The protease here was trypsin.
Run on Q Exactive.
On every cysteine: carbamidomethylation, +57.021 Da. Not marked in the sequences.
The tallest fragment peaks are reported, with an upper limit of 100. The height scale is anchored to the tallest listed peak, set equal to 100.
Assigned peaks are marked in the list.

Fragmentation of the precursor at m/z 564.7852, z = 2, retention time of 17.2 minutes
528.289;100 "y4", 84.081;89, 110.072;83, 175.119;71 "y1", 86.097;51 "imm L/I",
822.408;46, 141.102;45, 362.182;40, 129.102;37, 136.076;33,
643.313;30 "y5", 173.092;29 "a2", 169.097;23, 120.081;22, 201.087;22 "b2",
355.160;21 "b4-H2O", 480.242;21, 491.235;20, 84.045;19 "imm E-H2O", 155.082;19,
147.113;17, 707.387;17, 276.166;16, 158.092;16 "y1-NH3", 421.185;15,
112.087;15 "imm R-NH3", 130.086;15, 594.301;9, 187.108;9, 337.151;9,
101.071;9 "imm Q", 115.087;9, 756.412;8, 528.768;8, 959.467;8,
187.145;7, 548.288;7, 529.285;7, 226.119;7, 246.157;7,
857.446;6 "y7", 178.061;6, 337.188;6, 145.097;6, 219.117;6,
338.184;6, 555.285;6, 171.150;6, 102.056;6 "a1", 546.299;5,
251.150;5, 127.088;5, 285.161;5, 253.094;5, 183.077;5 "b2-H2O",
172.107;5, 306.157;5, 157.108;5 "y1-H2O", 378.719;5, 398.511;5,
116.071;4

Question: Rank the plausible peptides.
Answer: EAATLDPQQR
Confidence: 99%
Other possibilities: n/a

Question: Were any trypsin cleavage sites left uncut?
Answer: Count: 0.

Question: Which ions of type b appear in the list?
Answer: b2.

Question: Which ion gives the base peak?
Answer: Assignment for m/z 528.289: y4, i.e. the last 4 residues (PQQR), charge 1+.